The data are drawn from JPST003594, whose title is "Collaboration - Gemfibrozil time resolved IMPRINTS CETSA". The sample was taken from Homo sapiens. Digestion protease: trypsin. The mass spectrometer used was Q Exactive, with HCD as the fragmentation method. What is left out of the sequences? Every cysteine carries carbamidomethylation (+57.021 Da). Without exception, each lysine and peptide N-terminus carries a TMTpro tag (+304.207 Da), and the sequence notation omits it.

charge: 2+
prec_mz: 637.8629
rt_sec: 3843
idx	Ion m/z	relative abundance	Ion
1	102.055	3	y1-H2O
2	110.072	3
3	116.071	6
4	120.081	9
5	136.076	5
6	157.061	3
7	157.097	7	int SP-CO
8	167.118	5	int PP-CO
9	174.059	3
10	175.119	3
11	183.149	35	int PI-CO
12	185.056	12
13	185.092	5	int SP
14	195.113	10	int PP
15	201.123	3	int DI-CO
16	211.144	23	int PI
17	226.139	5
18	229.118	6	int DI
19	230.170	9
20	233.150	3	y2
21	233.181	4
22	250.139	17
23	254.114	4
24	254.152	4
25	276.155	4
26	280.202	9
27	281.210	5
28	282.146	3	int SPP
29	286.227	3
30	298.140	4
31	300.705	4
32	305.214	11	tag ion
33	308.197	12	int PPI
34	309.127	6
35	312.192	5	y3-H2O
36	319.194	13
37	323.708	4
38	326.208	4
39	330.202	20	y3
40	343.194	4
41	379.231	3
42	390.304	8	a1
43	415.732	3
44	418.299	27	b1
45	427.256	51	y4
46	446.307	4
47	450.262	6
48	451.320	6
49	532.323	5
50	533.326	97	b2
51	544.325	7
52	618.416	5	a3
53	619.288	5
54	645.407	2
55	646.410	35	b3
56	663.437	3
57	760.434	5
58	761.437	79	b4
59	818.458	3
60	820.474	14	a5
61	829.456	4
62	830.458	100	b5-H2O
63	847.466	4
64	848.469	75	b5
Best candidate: LDIDSPPIT (0.99)
Modified residues: only the fixed ones
Formula: C51[13C]7H96N10[15N]2O19
Monoisotopic mass: 1273.7090 Da
Intensity explained: 76%
Cleavages seen: 7 of 8